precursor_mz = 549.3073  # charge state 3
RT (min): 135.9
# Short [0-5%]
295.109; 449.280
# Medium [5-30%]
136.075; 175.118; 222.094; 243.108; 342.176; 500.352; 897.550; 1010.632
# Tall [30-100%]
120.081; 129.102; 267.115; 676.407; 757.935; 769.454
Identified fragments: a2 267.115; y7 769.454; y13++ 676.407; y14++ 757.935; y8 897.550; internal GGQV 342.176; imm Y 136.075; internal GGQ 243.108; y1 175.118; y9 1010.632; y4 500.352; y8++ 449.280; b2 295.109
Putative peptide: MYGGQVIKPGN(+0.98)IIVR
ID confidence: 0.95
Modified residues: deamidation on N11 | Theoretical neutral mass: 1644.9021 Da | Mass error: -1.3 ppm | Intensity explained: 81% | Bond coverage: 7 of 14 | From protein: Large ribosomal subunit protein bL27 (rpmA, Q88Q09) | Residues: 25-39 | Protein's organism: Pseudomonas putida | Order taken from the database: G3-V6, P9-N11, I12-V14

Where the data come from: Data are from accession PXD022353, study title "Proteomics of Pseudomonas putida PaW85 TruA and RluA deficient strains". organism=Pseudomonas putida KT2440. Conditions of this sample: strain: PaW85 (KT2440 isogenic); material: whole cells; genotype: rluA deletion; medium: M9 glucose + casamino acids; time: mid-log phase. Cleaved with trypsin. Tandem mass spectra were obtained on LTQ Orbitrap XL.